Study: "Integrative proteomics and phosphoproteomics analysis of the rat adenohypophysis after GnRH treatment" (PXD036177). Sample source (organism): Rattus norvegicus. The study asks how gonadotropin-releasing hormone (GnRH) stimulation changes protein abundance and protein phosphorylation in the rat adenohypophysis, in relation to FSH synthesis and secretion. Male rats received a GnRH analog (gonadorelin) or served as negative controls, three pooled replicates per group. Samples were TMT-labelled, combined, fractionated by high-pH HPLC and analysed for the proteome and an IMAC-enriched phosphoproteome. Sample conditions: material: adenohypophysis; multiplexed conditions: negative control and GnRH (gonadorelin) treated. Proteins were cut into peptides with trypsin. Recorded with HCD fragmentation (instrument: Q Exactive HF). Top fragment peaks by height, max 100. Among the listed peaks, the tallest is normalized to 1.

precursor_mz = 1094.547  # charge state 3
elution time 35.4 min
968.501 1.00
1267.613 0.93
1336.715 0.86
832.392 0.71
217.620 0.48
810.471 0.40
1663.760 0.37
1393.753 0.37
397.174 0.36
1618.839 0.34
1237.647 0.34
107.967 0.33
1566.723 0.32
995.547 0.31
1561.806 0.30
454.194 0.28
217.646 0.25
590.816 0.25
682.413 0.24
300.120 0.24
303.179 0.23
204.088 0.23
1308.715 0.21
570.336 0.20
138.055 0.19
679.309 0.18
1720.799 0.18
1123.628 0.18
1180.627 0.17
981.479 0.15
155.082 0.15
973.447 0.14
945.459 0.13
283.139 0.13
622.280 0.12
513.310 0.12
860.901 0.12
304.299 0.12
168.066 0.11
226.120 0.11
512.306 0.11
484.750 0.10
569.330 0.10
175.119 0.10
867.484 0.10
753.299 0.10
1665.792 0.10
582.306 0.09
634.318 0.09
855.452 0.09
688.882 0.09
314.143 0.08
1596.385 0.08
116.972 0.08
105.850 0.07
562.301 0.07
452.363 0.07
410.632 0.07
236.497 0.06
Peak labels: y1 (175.12), y3 (303.18), y5 (513.31), y6 (570.34), y9 (855.45), y10 (968.50), y10++ (484.75), y13 (1267.61), y13++ (634.32), y16 (1566.72), y17 (1663.76), y17++ (832.39), y18 (1720.80), y18++ (860.90), y21++ (973.45), b3 (512.31), b4 (569.33), b5 (682.41), b6 (810.47), b7 (867.48), b8 (995.55), b9 (1123.63), b10 (1180.63), b11 (1237.65), b12 (1336.72), b13 (1393.75), b15 (1561.81), b16 (1618.84), a12 (1308.72), int GP (155.08), int PQ (226.12), int PQG (283.14), int P(ox)GE (300.12), int PP(ox)GE (397.17)
Shortlist:
1. (tmt)-GPQGLQGQQGGVGPAGPP(ox)GEP(ox)GEP(ox)GPMGPIGAR (moderate)